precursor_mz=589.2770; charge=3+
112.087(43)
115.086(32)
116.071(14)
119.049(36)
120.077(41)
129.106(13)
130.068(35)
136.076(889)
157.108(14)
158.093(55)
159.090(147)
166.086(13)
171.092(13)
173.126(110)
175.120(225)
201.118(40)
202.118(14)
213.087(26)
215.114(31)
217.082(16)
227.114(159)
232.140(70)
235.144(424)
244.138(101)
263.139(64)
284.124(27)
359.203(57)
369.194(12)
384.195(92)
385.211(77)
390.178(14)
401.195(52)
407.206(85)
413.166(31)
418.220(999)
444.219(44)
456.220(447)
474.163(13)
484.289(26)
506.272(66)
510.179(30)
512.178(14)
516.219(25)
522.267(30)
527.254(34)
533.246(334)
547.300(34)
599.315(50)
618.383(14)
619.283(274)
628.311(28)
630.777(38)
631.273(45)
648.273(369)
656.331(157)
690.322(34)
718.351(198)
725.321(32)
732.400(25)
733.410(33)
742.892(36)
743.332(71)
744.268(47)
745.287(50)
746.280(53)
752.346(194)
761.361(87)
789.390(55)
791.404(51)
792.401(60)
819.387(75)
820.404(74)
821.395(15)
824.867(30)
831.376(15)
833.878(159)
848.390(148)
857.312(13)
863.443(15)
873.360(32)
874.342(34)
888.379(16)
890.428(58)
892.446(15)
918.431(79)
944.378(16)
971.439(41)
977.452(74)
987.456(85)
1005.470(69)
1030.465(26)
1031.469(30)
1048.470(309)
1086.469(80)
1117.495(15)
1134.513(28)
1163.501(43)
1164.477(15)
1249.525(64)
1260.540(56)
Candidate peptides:
- VYSRPN(deam)AESIDDWGR - 99%
PTMs: deamidation on N6 | Molecular formula: C76H112N22O27 | Explained intensity: 69% | Cleavages seen: 13 of 14 | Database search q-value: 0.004 | Protein match: Glucose-methanol-choline oxidoreductase N-terminal domain-containing protein (CKM354_000878900, A0A9P3FFN3) | Order taken from the database: S3-R4
Peak annotations: imm(R-17) (112.087), imm(Y) (136.076), y1-18 (157.108), y1-17 (158.093), imm(W) (159.090), y1 (175.120), internal-PN(deam) (213.087), y2-17 (215.114), internal-ES (217.082), y2 (232.140), a2 (235.144), b2 (263.139), internal-PN(deam)A (284.124), y3-17 (401.195), internal-YSR (407.206), internal-PN(deam)AE (413.166), y3 (418.220), internal-SRPN(deam) (456.220), internal-DDWG (474.163), b4 (506.272), y4-17 (516.219), y4 (533.246), y11(2+) (630.777), y11(2+)+i (631.273), y5 (648.273), b6 (718.351), y13(2+) (752.346), y6 (761.361), b7 (789.390), y14-18(2+) (824.867), y14(2+) (833.878), y7 (848.390), b8 (918.431), b9-18 (987.456), b9 (1005.470), y9-18 (1030.465), y9-18+i (1031.469), y9 (1048.470), y10 (1163.501), y11 (1260.540)

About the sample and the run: The sample comes from Cercospora armoraciae. Sample details: material: hyphal exudate droplets; medium: potato dextrose agar; time: 20 days growth. Digestion of the proteins employed trypsin. Instrument = Orbitrap Fusion Lumos.